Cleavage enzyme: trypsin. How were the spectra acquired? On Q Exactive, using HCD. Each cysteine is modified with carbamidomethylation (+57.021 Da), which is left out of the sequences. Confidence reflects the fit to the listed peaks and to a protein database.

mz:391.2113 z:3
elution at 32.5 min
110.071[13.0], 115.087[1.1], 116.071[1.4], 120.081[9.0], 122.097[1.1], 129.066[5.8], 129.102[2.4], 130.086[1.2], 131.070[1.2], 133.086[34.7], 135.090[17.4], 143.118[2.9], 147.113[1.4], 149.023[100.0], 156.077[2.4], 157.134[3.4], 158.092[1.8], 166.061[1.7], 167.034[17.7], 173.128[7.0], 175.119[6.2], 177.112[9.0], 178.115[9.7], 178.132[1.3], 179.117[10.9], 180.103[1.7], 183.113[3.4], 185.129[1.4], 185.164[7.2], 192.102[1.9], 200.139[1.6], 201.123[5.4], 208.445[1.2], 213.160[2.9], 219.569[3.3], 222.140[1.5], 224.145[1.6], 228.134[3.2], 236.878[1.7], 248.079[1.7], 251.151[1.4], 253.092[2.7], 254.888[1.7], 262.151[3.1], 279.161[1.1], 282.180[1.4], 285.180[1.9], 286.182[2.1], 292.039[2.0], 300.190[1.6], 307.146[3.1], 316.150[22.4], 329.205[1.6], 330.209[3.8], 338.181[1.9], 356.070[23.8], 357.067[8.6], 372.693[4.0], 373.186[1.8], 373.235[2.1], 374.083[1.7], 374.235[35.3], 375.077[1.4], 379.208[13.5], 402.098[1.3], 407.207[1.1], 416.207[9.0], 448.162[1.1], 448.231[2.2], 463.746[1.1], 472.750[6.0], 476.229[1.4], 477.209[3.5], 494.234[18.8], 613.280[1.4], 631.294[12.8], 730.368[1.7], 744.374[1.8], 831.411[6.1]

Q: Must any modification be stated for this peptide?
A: Affirmative: deamidation on N8.

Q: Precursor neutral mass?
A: The m/z less the proton mass (1.00728), all multiplied by 3, is 1170.612 Da.

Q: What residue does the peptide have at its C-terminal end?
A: Arginine, symbol R.

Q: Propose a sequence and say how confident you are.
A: GAVLSIHN[Deamidated]GFR
Probability: 99%

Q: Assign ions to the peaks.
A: 110.071 imm H, 120.081 imm F, 129.066 b2, 158.092 y1-NH3, 175.119 y1, 200.139 a3, 228.134 b3, 282.180 internal VLS-H2O, 300.190 internal VLS, 316.150 y5++, 338.181 internal SIH, 372.693 y6++, 379.208 y3, 407.207 y7-H2O++, 416.207 y7++, 463.746 y8-H2O++, 472.750 y8++, 477.209 y4-NH3, 494.234 y4, 631.294 y5, 744.374 y6, 831.411 y7

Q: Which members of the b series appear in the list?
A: b2 and b3.

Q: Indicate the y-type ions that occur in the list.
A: y1, y3, y4, y5, y6, y7 and y8.